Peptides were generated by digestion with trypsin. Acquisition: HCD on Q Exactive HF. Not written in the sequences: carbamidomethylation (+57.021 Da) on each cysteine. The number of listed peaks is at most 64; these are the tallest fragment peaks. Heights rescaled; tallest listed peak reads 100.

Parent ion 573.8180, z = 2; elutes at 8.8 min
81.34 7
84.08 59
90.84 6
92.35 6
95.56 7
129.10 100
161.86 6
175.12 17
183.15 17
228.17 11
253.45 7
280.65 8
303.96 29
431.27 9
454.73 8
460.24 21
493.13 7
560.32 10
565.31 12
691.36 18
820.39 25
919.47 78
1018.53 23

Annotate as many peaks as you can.
immonium K-NH3 84.08, y1 175.12, b2 228.17, y3 431.27, y7 2+ 460.24, y4 560.32, precursor-NH3 2+ 565.31, y5 691.36, y6 820.39, y7 919.47, y8 1018.53

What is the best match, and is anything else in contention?
KVVEMEQKR
Confidence: firm, 99%

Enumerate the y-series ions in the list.
y1, y3, y4, y5, y6, y7 and y8.

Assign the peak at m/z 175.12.
The annotation at m/z 175.12 is y1, which stands for the last residue (R), charge 1+.

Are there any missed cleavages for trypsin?
Missed cleavages: 2; C-terminal to K1 and K8.

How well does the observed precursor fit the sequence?
Computed m/z 573.8186, giving -1.1 ppm error.